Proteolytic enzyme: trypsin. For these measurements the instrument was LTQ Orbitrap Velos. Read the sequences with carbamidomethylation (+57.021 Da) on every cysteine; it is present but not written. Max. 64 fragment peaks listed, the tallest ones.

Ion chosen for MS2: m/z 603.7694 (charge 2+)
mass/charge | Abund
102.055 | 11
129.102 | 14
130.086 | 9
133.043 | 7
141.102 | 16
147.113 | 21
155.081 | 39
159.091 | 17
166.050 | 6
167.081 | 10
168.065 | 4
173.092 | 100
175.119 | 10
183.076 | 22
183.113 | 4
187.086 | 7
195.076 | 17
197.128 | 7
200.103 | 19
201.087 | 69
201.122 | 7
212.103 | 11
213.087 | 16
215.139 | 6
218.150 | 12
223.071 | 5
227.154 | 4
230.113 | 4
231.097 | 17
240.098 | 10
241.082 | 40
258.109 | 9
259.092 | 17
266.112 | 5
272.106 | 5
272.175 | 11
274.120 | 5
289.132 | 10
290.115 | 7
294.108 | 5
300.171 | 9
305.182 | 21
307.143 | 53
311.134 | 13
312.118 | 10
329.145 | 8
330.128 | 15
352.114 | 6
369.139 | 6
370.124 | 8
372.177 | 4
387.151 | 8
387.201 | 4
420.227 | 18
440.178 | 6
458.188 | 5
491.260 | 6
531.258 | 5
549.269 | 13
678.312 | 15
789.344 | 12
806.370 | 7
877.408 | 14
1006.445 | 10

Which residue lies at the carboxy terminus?
Lysine [K].

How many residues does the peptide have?
Number of residues: 10.

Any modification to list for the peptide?
No, none.

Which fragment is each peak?
* 147.113 = y1
* 307.143 = y2
* 420.227 = y3
* 549.269 = y4
* 678.312 = y5
* 806.370 = y6
* 877.408 = y7
* 1006.445 = y8
* 201.087 = b2
* 330.128 = b3
* 129.102 = y1-H2O
* 130.086 = y1-NH3
* 289.132 = y2-H2O
* 290.115 = y2-NH3
* 531.258 = y4-H2O
* 789.344 = y6-NH3
* 183.076 = b2-H2O
* 312.118 = b3-H2O
* 173.092 = a2
* 200.103 = int. AQ
* 230.113 = int. QE-CO
* 231.097 = int. EE-CO
* 240.098 = int. QE-H2O
* 241.082 = int. EE-H2O
* 258.109 = int. QE
* 259.092 = int. EE
* 274.120 = int. LC
* 311.134 = int. EAQ-H2O
* 329.145 = int. EAQ
* 369.139 = int. QEE-H2O
* 372.177 = int. EEL
* 387.151 = int. QEE
* 458.188 = int. EEAQ
* 102.055 = imm(E)
* 133.043 = imm(C(cam))

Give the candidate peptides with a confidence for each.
{"AEEAQEELCK": "99%"}

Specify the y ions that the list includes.
y1, y2, y3, y4, y5, y6, y7 and y8.

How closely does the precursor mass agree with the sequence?
Referenced to the computed m/z of 603.7690, the error is +0.7 ppm.

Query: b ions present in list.
b2 and b3.

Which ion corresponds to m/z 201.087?
The peak at m/z 201.087 is the ion b2, which here means the first 2 residues (AE), charge 1+.